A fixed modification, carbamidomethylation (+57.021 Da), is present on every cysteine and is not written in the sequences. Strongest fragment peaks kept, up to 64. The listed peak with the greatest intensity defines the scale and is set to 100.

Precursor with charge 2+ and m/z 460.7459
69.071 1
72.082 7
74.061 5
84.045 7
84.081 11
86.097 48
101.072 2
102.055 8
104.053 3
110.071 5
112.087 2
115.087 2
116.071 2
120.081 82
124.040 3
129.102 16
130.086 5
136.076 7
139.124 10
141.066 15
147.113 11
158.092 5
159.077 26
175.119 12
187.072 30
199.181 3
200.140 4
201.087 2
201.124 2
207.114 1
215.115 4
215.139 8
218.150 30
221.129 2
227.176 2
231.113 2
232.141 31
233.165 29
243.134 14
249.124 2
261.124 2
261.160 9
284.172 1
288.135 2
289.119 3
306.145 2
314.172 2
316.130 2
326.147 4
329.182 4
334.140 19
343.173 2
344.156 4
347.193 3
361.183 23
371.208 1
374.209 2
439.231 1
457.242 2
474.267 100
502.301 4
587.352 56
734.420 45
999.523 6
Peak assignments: [(175.119, "y1+"), (232.141, "y2+"), (361.183, "y3+"), (474.267, "y4+"), (587.352, "y5+"), (734.420, "y6+"), (187.072, "b2+"), (334.140, "b3+"), (158.092, "y1-NH3+"), (215.115, "y2-NH3+"), (343.173, "y3-H2O+"), (344.156, "y3-NH3+"), (457.242, "y4-NH3+"), (316.130, "b3-H2O+"), (159.077, "a2+"), (306.145, "a3+"), (199.181, "internal-II-CO"), (215.139, "internal-IE-CO"), (227.176, "internal-II"), (233.165, "internal-FI-CO"), (243.134, "internal-IE"), (261.160, "internal-FI"), (84.045, "imm E-H2O"), (86.097, "imm L/I"), (102.055, "imm E"), (112.087, "imm R-NH3"), (120.081, "imm F")]
Leading candidate: GEFIIEGR (99%)
Modifications: none
Elemental formula: C41H65N11O13
Intensity explained: 76%
Cleavages seen: 6 of 7
Protein match: Flagellar motor switch protein FliG (FUT82_13045, A0A0B7GRG0)
Residues: 337-344
Residues whose order the peaks leave open: G1-E2

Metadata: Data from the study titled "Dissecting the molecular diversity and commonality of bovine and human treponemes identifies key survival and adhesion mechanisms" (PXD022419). The peptides result from digestion with trypsin. These spectra were measured on Q Exactive.